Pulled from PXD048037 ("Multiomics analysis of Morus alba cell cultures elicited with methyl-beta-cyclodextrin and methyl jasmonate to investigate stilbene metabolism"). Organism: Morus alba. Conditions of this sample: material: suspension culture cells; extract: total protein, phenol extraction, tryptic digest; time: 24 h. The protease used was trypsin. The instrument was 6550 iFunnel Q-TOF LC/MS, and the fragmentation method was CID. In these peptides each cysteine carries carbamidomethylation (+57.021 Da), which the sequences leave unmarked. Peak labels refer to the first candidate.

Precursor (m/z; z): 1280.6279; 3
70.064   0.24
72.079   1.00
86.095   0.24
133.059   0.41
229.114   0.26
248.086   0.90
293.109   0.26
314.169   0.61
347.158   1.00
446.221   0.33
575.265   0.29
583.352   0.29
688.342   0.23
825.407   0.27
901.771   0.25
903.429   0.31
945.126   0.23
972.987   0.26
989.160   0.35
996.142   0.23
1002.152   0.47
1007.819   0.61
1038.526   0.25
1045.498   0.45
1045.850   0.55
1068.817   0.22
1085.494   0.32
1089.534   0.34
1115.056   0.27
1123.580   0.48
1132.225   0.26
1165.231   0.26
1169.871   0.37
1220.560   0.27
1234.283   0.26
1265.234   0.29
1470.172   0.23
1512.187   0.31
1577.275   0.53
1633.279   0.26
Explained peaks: y1+ = 133.06; y2+ = 248.09; y3+ = 347.16; y4+ = 446.22; y5+ = 575.27; y6+ = 688.34; b9+ = 825.41; b11+ = 1038.53; b23++ = 1123.58; b32++ = 1633.28; b23-NH3++ = 1115.06; int. YE = 293.11; int. LEA = 314.17; P immonium = 70.06; V immonium = 72.08; L/I immonium = 86.10
Candidates:
* SDVPQGGLANVAATVMNLHGLEAPSN[Deamidated]YETTLIEVVDN (35%)
* SDVPQGGLANVAATVMN[Deamidated]LHGLEAPSNYETTLIEVVDN (35%)
Observed mass: 3838.862 Da